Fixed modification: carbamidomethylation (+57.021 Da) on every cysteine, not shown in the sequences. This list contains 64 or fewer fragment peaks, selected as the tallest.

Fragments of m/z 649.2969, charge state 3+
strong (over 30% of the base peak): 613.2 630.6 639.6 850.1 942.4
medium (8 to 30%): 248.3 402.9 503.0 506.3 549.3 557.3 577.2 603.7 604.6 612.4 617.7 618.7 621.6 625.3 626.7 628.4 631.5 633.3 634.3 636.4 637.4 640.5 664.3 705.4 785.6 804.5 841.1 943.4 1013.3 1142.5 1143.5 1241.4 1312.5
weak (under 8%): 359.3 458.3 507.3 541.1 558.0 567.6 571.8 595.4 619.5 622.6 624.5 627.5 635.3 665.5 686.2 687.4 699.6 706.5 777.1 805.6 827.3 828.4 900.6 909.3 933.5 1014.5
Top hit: RNYDDYDAEVAKEETK
Confidence in the match: confident
Alternatives: none
PTMs: none
Molecular formula: C82H124N22O33
Calculated mass: 1944.8701 Da
Error: -0.6 ppm
Bond coverage: 12 of 15
Protein's organism: Saccharomyces cerevisiae
Neutral mass: 1944.869 Da
Order not fixed by the main ion series: R1-D4
Peak identities:
| m/z | ion |
|---|---|
| 248.3 | y2 |
| 506.3 | y4 |
| 634.3 | y5 |
| 705.4 | y6 |
| 804.5 | y7 |
| 402.9 | y7²⁺ |
| 933.5 | y8 |
| 503.0 | y9²⁺ |
| 699.6 | y12²⁺ |
| 549.3 | b4 |
| 664.3 | b5 |
| 827.3 | b6 |
| 942.4 | b7 |
| 1013.3 | b8 |
| 1142.5 | b9 |
| 571.8 | b9²⁺ |
| 621.6 | b10²⁺ |
| 1312.5 | b11 |
| 785.6 | b13²⁺ |
| 850.1 | b14²⁺ |
| 900.6 | b15²⁺ |
| 359.3 | y3-H2O |
| 687.4 | y6-H2O |
| 458.3 | y8-H2O²⁺ |
| 612.4 | b10-H2O²⁺ |
| 841.1 | b14-H2O²⁺ |
| 635.3 | y5 13C |
| 665.5 | b5 13C |
| 706.5 | y6 13C |
| 805.6 | y7 13C |
| 943.4 | b7 13C |
| 1014.5 | b8 13C |
| 1143.5 | b9 13C |

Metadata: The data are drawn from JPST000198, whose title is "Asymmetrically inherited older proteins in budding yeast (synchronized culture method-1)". Material from Saccharomyces cerevisiae was analysed. Conditions of this sample: material: daughter cells; treatment: alpha-factor synchronization; time: one cell cycle after G1 release; fraction: fraction 3. Proteins were subjected to digestion with trypsin. The instrument in this experiment was LTQ Orbitrap. Expect fragment mass errors of up to 0.5 m/z.